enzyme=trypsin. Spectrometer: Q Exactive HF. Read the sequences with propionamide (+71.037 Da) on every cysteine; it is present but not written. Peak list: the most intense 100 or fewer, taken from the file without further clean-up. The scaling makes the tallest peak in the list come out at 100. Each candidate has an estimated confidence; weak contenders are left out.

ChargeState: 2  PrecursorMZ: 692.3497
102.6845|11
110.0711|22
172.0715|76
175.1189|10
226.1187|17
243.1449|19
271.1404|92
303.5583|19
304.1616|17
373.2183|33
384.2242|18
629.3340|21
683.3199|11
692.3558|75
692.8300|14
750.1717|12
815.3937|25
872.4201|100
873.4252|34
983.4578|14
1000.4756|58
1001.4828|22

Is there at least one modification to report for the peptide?
No, none to report.

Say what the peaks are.
175.1189 y1, 373.2183 y3, 629.3340 y6, 815.3937 y8, 872.4201 y9, 1000.4756 y10, 172.0715 b2, 271.1404 b3, 384.2242 b4, 983.4578 y10-NH3, 243.1449 a3, 692.3558 precursor^2+, 873.4252 y9 13C, 1001.4828 y10 13C

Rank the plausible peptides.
{"GNVLQGGEGQAPTR": "99%"}

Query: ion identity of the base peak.
Peak at m/z 872.4201, assigned y9: the last 9 residues (GGEGQAPTR), charge 1+.

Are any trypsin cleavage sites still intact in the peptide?
It has none.

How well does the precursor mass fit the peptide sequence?
Calculated m/z 692.3524 implies an error of -3.9 ppm.

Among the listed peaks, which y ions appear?
y1, y3, y6, y8, y9 and y10.